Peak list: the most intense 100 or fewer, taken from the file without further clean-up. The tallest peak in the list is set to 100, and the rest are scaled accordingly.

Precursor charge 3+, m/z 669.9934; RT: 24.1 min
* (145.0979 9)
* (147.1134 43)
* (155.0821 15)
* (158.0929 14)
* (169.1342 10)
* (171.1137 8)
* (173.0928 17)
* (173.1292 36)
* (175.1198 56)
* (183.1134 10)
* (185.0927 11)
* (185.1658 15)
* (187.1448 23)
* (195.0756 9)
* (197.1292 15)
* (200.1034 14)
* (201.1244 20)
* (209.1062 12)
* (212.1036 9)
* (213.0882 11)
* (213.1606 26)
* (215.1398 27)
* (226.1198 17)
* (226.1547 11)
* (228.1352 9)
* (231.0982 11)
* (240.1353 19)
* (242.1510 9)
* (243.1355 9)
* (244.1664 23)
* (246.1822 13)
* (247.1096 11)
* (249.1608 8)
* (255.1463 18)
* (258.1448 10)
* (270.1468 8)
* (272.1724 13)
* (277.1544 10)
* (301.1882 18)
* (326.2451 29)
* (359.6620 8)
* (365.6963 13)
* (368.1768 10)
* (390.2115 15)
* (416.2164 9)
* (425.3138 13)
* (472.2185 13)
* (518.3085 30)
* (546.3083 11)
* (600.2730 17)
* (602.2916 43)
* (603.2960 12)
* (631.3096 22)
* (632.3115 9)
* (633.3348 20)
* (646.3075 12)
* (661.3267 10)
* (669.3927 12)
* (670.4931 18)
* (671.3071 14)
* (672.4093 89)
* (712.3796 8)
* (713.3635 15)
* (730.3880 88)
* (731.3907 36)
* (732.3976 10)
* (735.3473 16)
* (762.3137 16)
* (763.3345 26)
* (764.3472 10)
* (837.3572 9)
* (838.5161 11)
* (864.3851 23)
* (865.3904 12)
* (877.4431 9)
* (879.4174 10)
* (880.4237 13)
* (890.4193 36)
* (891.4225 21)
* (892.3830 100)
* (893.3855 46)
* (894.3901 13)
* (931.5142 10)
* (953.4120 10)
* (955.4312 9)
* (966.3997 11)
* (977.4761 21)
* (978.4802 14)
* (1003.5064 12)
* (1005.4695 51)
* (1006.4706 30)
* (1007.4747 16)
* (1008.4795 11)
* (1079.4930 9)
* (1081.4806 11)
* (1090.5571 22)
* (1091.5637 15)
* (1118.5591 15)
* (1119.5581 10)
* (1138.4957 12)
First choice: AERDQYELLC(+57.02)PDNTRK
Posterior probability: 99%
Runners-up: none
Calculated mass: 2006.9480 Da
Mass error: +5.2 ppm
Protein's organism: Cavia porcellus
Neutral mass: 2006.958 Da
Order not fixed by the main ion series: A1-E2, R3-D4, N13-R15
Assignments:
147.1134: y1 +K
518.3085: y4 +NTR
633.3348: y5 +D
730.3880: y6 +P
365.6963: y6 2+
890.4193: y7 +C(+57.02)
1003.5064: y8 +L
603.2960: y14 3+
472.2185: b4
600.2730: b5 +Q
763.3345: b6 +Y
892.3830: b7 +E
1005.4695: b8 +L
1118.5591: b9 +L
712.3796: y6-H2O
713.3635: y6-NH3
173.0928: a2
735.3473: a6
864.3851: a7
977.4761: a8
1090.5571: a9
731.3907: y6 M+1
732.3976: y6 M+2
865.3904: a7 M+1
891.4225: y7 M+1
893.3855: b7 M+1
894.3901: b7 M+2
978.4802: a8 M+1
1006.4706: b8 M+1
1007.4747: b8 M+2
1008.4795: b8 M+3
1091.5637: a9 M+1
1119.5581: b9 M+1

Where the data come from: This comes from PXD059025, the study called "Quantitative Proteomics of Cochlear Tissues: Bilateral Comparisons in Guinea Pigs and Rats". The study covers Rattus norvegicus and Cavia porcellus. Sample conditions: run type: fraction series; material: cochlea (whole tissue); health: healthy; extract: SDS-PAGE in-gel trypsin digest; fraction: gel slice 4. The peptides result from digestion with trypsin. Acquisition: HCD on Q Exactive.